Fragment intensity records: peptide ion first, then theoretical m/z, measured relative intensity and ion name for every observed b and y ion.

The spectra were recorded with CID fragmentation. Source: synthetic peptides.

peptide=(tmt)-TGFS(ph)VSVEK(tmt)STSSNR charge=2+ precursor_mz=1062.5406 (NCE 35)
331.218/1 b1
376.194/46 y3
388.239/2 b2
463.226/3 y4
504.785/4 y7++
535.308/6 b3
569.307/2 y8++
618.841/2 y9++
651.306/4 y6
662.357/4 y10++
702.306/3 b4
711.891/4 y11++
737.391/2 b9++
780.907/3 b10++
795.390/3 y12++
801.375/9 b5
831.431/8 b11++
868.924/7 y13++
874.947/40 b12++
888.407/8 b6
897.435/9 y14++
918.463/7 b13++
975.485/10 b14++
987.475/23 b7
1008.564/100 y7
1116.518/10 b8
1137.606/13 y8
1236.675/8 y9
1323.707/12 y10
1422.775/10 y11
1473.776/5 b9
1560.807/1 b10
1589.773/3 y12
1661.855/1 b11
1748.887/5 b12
1835.919/1 b13
1949.962/3 b14

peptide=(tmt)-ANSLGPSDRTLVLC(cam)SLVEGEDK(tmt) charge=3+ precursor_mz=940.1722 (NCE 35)
301.207/5 b1
376.276/76 y1
415.250/7 b2
491.303/21 y2
502.282/17 b3
564.304/10 b9++
614.828/5 b10++
615.366/19 b4
620.345/14 y3
671.370/14 b11++
672.388/29 b5
677.367/76 y4
689.858/5 y10++
720.904/33 b12++
739.392/7 y11++
769.441/5 b6
777.446/36 b13++
795.934/5 y12++
806.409/62 y5
846.458/2 y13++
856.473/12 b7
857.461/29 b14++
900.977/52 b15++
905.478/57 y6
924.509/95 y14++
957.519/60 b16++
971.500/64 b8
982.022/5 y15++
1007.054/83 b17++
1018.562/12 y7
1025.538/5 y16++
1071.575/52 b18++
1074.064/19 y17++
1100.086/21 b19++
1102.575/50 y18++
1105.594/19 y8
1127.601/5 b9
1159.117/14 y19++
1164.607/24 b20++
1202.633/21 y20++
1222.120/100 b21++
1228.648/5 b10
1259.655/40 y21++
1265.625/24 y9
1341.732/7 b11
1378.708/19 y10
1440.801/10 b12
1477.777/5 y11
1553.885/5 b13
1590.861/2 y12
1691.909/5 y13
1848.010/2 y14

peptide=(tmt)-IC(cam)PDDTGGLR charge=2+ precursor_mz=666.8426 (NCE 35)
343.254/13 b1
402.246/2 y4
503.285/100 b2
600.338/2 b3
618.321/5 y6
715.365/6 b4
733.348/3 y7
830.392/98 b5
931.439/4 b6
988.461/2 b7
990.431/22 y9
1045.482/8 b8
1158.566/7 b9

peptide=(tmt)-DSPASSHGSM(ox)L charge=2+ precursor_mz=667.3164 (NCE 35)
279.137/6 y2
345.197/20 b1
366.169/4 y3
423.191/8 y4
432.229/12 b2
456.225/27 b7++
484.735/51 b8++
495.221/1 y10++
528.251/100 b9++
560.250/46 y5
600.319/24 b4
601.769/80 b10++
647.282/11 y6
687.351/24 b5
734.314/8 y7
774.383/45 b6
805.351/1 y8
902.404/8 y9
911.442/59 b7
968.464/12 b8
989.436/12 y10
1055.495/6 b9

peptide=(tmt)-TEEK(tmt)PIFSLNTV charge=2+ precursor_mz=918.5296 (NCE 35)
331.218/1 b1
460.260/6 b2
578.853/11 b6++
589.303/9 b3
652.387/19 b7++
680.361/2 y6
695.903/23 b8++
752.445/25 b9++
753.424/12 y11++
809.466/100 b10++
859.990/31 b11++
890.498/5 y8
946.561/17 b4
1156.698/10 b6
1247.756/6 y9
1303.766/6 b7
1376.799/3 y10
1390.798/3 b8
1503.882/3 b9
1505.841/2 y11

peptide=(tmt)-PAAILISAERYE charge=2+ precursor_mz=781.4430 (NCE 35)
311.124/7 y2
377.672/2 y6++
398.260/23 b2
434.214/1 y7++
467.225/25 y3
469.297/48 b3
490.756/2 y8++
547.298/13 y9++
582.381/53 b4
596.267/8 y4
618.335/10 y11++
626.385/82 b10++
667.305/18 y5
695.465/71 b5
707.916/100 b11++
754.337/55 y6
808.549/35 b6
867.421/35 y7
895.581/20 b7
966.619/3 b8
980.505/49 y8
1093.589/35 y9
1095.661/20 b9
1164.626/22 y10
1235.663/13 y11
1251.762/3 b10

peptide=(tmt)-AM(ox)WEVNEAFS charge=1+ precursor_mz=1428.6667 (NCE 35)
448.243/2 b2
634.322/4 b3
763.365/20 b4
862.433/24 b5
976.476/17 b6
1105.519/55 b7
1128.467/1 y9
1176.556/78 b8
1323.624/100 b9

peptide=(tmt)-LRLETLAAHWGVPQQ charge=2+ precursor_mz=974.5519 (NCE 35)
372.188/38 y3
471.256/5 y4
499.355/2 b2
528.278/1 y5
549.348/3 b8++
604.315/9 y11++
612.439/2 b3
617.877/18 b9++
710.917/13 b10++
714.357/8 y6
725.378/1 y13++
739.427/83 b11++
741.482/11 b4
788.962/100 b12++
803.428/1 y14++
837.488/5 b13++
842.530/3 b5
851.416/14 y7
901.517/59 b14++
922.453/7 y8
955.614/8 b6
993.490/4 y9
1026.651/15 b7
1097.688/32 b8
1106.574/2 y10
1207.622/6 y11
1234.747/40 b9
1420.826/18 b10
1449.749/2 y13
1477.848/11 b11
1576.916/99 b12
1605.850/1 y14

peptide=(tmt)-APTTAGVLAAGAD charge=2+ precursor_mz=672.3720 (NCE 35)
333.140/43 y4
404.178/29 y5
517.262/43 y6
600.355/14 b4
616.330/43 y7
827.482/71 b7
940.567/71 b8
1011.604/100 b9
1043.537/14 y12

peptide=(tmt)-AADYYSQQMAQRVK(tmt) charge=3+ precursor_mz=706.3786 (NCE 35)
301.207/18 b1
372.244/18 b2
376.276/53 y1
415.774/6 y5++
475.344/24 y2
481.294/6 y6++
487.271/71 b3
545.324/6 y7++
609.353/12 y8++
631.445/18 y3
650.335/29 b4
652.869/24 y9++
734.401/18 y10++
759.504/12 y4
813.398/47 b5
815.932/100 y11++
821.896/47 b12++
830.541/12 y5
871.430/29 b13++
873.446/29 y12++
900.430/12 b6
908.964/35 y13++
961.581/6 y6
1028.489/12 b7
1156.547/6 b8
1287.588/6 b9

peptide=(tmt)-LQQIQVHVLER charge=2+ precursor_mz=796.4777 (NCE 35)
304.162/9 y2
343.254/49 b1
417.246/19 y3
471.313/45 b2
516.314/21 y4
538.824/100 b7++
561.325/6 y9++
588.359/47 b8++
599.371/66 b3
644.901/30 b9++
653.373/64 y5
709.422/45 b10++
712.456/60 b4
752.441/26 y6
840.514/94 b5
880.500/70 y7
939.582/94 b6
993.584/68 y8
1076.641/47 b7
1121.643/62 y9
1175.710/26 b8
1249.701/81 y10
1288.794/15 b9
1417.836/40 b10

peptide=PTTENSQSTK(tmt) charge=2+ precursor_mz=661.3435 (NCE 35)
199.108/2 b2
300.155/3 b3
376.276/40 y1
429.198/20 b4
447.248/3 y6++
477.323/49 y2
511.769/1 y7++
543.241/21 b5
562.293/28 y8++
564.355/100 y3
612.817/24 y9++
630.273/34 b6
692.414/41 y4
758.332/9 b7
779.446/56 y5
845.364/5 b8
893.489/48 y6
946.411/3 b9
1022.532/13 y7
1123.579/14 y8